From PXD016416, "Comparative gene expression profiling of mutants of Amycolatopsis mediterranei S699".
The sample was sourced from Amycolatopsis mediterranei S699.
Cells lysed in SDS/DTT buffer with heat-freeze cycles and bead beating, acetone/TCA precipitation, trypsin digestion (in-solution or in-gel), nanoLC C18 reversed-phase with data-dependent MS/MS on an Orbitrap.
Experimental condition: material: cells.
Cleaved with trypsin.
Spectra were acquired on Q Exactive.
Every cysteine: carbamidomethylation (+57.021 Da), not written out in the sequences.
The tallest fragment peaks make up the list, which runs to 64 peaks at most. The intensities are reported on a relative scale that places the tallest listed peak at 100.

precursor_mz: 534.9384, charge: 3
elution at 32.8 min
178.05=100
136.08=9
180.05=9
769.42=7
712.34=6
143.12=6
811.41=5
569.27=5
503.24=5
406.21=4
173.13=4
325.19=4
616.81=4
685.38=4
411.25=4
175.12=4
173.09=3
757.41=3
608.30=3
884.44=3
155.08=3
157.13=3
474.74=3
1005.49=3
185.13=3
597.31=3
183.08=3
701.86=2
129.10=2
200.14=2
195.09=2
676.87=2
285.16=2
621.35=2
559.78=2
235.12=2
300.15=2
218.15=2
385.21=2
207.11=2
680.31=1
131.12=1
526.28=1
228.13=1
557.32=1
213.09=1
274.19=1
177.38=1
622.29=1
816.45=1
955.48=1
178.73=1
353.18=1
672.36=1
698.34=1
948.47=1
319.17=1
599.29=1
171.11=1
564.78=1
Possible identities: {"EAGINLGHVDADHVR": 0.99}
PTMs: none
Theoretical neutral mass: 1601.7910 Da
Precursor mass error: +1.5 ppm
Protein: Glycine dehydrogenase (decarboxylating) (gcvP, A0A9R0NTK0)
Residues: 381-395
Species: Amycolatopsis mediterranei
Observed mass: 1601.793 Da
Order not shown by the fragments: E1-A2, G3-I4, N5-L6, A11-D12
Matched peaks: 173.09 -> a2, 175.12 -> y1, 183.08 -> b2-H2O, 274.19 -> y2, 285.16 -> internal-GIN, 353.18 -> b4-H2O, 406.21 -> y7++, 411.25 -> y3, 474.74 -> y8++, 503.24 -> y9++, 597.31 -> y5, 608.30 -> y11-NH3++, 616.81 -> y11++, 701.86 -> y13++, 712.34 -> y6, 811.41 -> y7, 948.47 -> y8, 1005.49 -> y9